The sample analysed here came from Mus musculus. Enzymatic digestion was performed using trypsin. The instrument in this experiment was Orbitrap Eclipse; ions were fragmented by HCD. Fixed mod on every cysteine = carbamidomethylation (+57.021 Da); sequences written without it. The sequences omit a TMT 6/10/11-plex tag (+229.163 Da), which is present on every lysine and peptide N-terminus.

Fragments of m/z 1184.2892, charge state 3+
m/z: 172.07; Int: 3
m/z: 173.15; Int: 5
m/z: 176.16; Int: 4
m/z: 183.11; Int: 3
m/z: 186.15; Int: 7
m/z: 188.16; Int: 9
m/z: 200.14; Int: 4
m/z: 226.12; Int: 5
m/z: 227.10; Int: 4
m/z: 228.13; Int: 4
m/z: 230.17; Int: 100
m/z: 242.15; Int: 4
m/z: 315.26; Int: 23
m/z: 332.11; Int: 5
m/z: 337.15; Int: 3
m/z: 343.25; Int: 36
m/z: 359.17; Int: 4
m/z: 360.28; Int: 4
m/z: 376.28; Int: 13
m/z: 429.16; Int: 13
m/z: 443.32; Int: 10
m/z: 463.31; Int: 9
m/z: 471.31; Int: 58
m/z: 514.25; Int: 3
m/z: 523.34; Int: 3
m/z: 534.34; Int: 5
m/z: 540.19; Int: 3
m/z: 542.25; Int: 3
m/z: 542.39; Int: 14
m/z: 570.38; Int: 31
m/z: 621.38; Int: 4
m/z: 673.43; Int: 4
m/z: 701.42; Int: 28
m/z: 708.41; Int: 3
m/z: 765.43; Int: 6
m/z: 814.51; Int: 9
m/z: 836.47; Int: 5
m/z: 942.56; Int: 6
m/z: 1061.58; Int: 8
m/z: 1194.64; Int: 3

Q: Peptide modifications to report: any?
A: None.

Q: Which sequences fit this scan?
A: LQVMIQPSEDIVRPENGPEQPQAGSSASK
Estimated confidence: 0.99

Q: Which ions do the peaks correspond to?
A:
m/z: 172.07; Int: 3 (NG internal)
m/z: 173.15; Int: 5 (?)
m/z: 176.16; Int: 4 (?)
m/z: 183.11; Int: 3 (?)
m/z: 186.15; Int: 7 (?)
m/z: 188.16; Int: 9 (?)
m/z: 200.14; Int: 4 (QV-CO internal)
m/z: 226.12; Int: 5 (QP internal)
m/z: 227.10; Int: 4 (PE internal)
m/z: 228.13; Int: 4 (QV internal)
m/z: 230.17; Int: 100 (cleaved tag)
m/z: 242.15; Int: 4 (IQ internal)
m/z: 315.26; Int: 23 (a(1))
m/z: 332.11; Int: 5 (SED internal)
m/z: 337.15; Int: 3 (?)
m/z: 343.25; Int: 36 (b(1))
m/z: 359.17; Int: 4 (QVM internal)
m/z: 360.28; Int: 4 (?)
m/z: 376.28; Int: 13 (y(1))
m/z: 429.16; Int: 13 (PSED internal)
m/z: 443.32; Int: 10 (a(2))
m/z: 463.31; Int: 9 (y(2))
m/z: 471.31; Int: 58 (b(2))
m/z: 514.25; Int: 3 (?)
m/z: 523.34; Int: 3 (?)
m/z: 534.34; Int: 5 (y(3))
m/z: 540.19; Int: 3 (?)
m/z: 542.25; Int: 3 (PSEDI internal)
m/z: 542.39; Int: 14 (a(3))
m/z: 570.38; Int: 31 (b(3))
m/z: 621.38; Int: 4 (y(4))
m/z: 673.43; Int: 4 (a(4))
m/z: 701.42; Int: 28 (b(4))
m/z: 708.41; Int: 3 (y(5))
m/z: 765.43; Int: 6 (y(6))
m/z: 814.51; Int: 9 (b(5))
m/z: 836.47; Int: 5 (y(7))
m/z: 942.56; Int: 6 (b(6))
m/z: 1061.58; Int: 8 (y(9))
m/z: 1194.64; Int: 3 (?)

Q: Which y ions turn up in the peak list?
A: y1, y2, y3, y4, y5, y6, y7 and y9.

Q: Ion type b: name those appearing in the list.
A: b1, b2, b3, b4, b5 and b6.

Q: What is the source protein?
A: Sodium- and chloride-dependent GABA transporter 1 (Slc6a1, P31648), residues 567 to 595.